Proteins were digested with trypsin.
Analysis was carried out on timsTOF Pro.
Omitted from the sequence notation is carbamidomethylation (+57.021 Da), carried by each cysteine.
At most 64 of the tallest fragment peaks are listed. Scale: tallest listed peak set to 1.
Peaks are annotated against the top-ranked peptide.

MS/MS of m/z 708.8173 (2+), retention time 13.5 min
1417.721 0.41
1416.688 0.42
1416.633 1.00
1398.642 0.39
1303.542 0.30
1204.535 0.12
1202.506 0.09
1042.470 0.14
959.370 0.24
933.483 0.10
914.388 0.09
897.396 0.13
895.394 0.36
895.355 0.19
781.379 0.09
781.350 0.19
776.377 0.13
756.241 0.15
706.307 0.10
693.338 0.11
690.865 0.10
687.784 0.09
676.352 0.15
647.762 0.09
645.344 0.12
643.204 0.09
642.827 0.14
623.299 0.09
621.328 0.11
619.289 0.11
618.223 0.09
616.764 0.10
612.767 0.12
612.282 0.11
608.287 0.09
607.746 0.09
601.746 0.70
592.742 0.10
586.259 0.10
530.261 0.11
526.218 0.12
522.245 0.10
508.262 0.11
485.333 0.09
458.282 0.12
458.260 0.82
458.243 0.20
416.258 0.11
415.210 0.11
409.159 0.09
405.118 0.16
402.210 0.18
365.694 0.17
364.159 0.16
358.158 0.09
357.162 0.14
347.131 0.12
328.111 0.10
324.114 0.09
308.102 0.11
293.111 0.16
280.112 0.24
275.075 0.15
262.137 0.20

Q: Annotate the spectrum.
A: y2 +DK 262.137, y4 +PV 458.260, y5 +Y 621.328, y6 +C 781.350, y7 +N 895.394, y8 +F 1042.470, y9 +C 1202.506, y9++ 601.746, y10 +T 1303.542, b4 522.245, b7 +NCY 959.370, y9-H2O++ 592.742, b3-H2O 357.162, precursor 1416.633

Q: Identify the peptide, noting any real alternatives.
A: ITCFNCYPVDK, 99%

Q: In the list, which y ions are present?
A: y2, y4, y5, y6, y7, y8, y9 and y10.

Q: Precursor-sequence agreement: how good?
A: The m/z calculates to 708.8180, so the error is -0.9 ppm.

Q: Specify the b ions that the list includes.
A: b4 and b7.

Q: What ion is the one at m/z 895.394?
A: Identity of m/z 895.394: y7 - the last 7 residues (NCYPVDK), charge 1+.